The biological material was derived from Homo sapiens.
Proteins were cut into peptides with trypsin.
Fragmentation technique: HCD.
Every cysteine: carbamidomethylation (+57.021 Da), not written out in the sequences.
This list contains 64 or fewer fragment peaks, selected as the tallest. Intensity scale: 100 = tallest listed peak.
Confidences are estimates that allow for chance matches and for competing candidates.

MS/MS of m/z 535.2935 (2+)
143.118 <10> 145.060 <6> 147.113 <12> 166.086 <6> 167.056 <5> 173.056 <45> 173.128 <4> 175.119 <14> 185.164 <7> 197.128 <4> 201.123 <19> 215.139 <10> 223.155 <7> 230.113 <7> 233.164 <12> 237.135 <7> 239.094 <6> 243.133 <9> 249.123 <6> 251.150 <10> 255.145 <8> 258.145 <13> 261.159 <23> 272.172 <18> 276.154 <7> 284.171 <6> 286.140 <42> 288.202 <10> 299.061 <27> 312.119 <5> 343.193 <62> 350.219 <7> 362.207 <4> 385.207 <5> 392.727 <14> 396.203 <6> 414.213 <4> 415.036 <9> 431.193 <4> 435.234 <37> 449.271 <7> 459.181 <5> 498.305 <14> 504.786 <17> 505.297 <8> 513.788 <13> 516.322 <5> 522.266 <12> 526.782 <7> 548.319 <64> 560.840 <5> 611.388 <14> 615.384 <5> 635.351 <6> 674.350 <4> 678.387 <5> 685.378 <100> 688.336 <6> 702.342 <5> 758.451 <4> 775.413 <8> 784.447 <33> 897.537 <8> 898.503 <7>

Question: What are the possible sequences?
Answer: [+43.0058]-ELVHLYPR
Chance of being right: 99%
Other contenders: nothing close

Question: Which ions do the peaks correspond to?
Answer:
- a1, 145.060
- b1, 173.056
- y1, 175.119
- internal HL-CO, 223.155
- internal VH, 237.135
- internal HL, 251.150
- y2-NH3, 255.145
- a2, 258.145
- y2, 272.172
- b2, 286.140
- y5 2+, 343.193
- internal LVH, 350.219
- b3, 385.207
- y6 2+, 392.727
- internal HLY, 414.213
- y3, 435.234
- y7 2+, 449.271
- b4, 522.266
- prec-NH3 2+, 526.782
- y4, 548.319
- b5, 635.351
- y5, 685.378
- y6, 784.447
- y7, 897.537

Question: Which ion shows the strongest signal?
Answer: At m/z 685.378 the ion is y5, which denotes the last 5 residues (HLYPR), charge 1+.

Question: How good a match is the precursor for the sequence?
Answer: With a calculated m/z of 535.2931, the error comes to +0.8 ppm.

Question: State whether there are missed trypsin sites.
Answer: None.